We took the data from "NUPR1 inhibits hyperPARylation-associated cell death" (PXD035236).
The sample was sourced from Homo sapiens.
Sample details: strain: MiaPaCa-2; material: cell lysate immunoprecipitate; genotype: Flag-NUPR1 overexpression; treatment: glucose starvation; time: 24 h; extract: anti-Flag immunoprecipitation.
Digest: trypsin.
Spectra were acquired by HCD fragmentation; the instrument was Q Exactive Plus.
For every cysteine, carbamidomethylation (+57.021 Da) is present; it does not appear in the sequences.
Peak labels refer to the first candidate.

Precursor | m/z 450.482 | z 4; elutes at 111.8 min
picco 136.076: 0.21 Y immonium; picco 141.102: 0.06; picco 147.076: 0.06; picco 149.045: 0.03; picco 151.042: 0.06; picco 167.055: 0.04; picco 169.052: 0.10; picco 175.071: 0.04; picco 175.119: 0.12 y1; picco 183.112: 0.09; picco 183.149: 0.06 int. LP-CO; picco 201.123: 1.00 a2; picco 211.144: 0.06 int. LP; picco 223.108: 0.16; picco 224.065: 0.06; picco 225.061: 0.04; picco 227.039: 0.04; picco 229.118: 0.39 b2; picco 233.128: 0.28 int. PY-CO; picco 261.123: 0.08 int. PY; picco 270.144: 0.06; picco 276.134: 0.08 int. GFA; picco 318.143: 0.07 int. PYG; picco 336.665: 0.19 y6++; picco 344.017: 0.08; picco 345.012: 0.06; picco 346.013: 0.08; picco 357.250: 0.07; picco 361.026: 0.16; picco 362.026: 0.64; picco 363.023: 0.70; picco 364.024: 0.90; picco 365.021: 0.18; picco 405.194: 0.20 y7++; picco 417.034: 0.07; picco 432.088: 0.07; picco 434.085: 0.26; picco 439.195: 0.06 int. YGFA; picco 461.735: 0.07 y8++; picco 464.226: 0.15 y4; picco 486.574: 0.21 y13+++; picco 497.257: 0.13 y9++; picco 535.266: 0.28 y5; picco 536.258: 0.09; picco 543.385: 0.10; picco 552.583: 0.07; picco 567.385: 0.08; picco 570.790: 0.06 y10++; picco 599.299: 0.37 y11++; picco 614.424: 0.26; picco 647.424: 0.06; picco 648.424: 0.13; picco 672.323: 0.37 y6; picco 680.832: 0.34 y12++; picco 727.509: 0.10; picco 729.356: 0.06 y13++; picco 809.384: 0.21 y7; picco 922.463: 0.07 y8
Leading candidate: DLLPYGFAIHHAGMTR, secure
Modifications: none; Monoisotopic mass: 1797.8985 Da; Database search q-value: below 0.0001; Organism: Homo sapiens; Order taken from the database: D1-L2, G13-T15